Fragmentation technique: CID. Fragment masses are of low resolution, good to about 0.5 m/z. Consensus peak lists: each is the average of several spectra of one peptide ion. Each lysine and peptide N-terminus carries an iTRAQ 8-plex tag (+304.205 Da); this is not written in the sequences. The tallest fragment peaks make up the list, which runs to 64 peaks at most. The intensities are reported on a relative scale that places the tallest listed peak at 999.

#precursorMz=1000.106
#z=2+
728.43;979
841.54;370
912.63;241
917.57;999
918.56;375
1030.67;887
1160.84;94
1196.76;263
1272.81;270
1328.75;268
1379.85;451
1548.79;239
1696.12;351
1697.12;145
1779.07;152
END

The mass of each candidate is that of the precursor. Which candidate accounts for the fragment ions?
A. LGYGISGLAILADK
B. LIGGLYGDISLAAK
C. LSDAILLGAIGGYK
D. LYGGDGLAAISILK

Candidate C. Matched b and y fragment ions: 1 for A, 1 for B, 8 for C and 1 for D.

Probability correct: 0.99
Identified fragments: 728.43 = y4, 841.54 = y5, 912.63 = y6, 917.57 = b6, 918.56 = b6 M+1, 1030.67 = b7, 1328.75 = b11, 1379.85 = y11, 1548.79 = b13